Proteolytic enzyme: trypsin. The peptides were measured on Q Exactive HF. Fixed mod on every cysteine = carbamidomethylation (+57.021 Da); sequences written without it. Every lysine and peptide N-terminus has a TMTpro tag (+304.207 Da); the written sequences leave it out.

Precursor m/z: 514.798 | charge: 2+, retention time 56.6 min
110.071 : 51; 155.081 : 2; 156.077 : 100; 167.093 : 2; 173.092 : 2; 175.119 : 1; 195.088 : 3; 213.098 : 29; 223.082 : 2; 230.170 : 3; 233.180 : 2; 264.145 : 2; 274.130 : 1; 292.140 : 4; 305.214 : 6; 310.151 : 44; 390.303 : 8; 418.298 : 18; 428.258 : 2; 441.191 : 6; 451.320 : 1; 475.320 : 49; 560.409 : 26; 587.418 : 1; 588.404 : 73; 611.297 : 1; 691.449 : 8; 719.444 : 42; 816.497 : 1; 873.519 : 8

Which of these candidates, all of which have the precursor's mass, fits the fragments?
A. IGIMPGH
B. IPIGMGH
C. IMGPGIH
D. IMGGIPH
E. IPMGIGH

Option A. b and y ions that find a matching peak: 11 for A, 6 for B, 4 for C, 4 for D and 6 for E.

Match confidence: 99%
Fragment matches: immonium H = 110.071 | int(PG) = 155.081 | y1 = 156.077 | y2-H2O = 195.088 | y2 = 213.098 | y3-H2O = 292.140 | tag ion = 305.214 | y3 = 310.151 | a1 = 390.303 | b1 = 418.298 | y4 = 441.191 | b2 = 475.320 | a3 = 560.409 | b3 = 588.404 | y6 = 611.297 | a4 = 691.449 | b4 = 719.444 | b5 = 816.497 | b6 = 873.519